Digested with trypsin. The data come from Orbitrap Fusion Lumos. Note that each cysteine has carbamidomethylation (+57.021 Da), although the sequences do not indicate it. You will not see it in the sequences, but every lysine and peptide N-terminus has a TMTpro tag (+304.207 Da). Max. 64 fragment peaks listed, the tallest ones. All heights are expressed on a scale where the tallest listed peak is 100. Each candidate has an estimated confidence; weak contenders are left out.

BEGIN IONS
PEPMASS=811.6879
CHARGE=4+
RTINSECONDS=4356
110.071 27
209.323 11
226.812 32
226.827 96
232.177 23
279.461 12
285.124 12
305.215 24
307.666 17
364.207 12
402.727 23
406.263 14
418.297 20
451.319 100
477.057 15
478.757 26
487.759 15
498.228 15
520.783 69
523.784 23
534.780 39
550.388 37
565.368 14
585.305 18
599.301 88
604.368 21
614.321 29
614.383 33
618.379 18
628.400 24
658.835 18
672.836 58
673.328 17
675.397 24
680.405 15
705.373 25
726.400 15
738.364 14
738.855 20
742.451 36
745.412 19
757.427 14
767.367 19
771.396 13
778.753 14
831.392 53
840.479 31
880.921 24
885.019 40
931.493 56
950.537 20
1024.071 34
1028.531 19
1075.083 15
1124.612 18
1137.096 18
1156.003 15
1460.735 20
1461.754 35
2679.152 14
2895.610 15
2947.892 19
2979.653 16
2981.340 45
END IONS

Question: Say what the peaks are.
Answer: y1 = 451.319; y2 = 550.388; y6^2 = 628.400; y8^2 = 742.451; y11^2 = 885.019; y12^2 = 950.537; y13^2 = 1024.071; b3 = 614.321; b3^2 = 307.666; b4^2 = 364.207; b6 = 931.493; b7^2 = 534.780; b8^2 = 599.301; b9^2 = 672.836; b12^2 = 831.392; b13^2 = 880.921; immonium H = 110.071; whole tag = 305.215

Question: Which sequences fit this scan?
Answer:
  HGDIFGHEFMGEVVETGKDVK (firm)

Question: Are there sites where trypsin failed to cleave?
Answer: Cleavage did not occur after K18; the total is 1.

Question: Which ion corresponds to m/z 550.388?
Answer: That's y2 at m/z 550.388, in other words the last 2 residues (VK), charge 1+.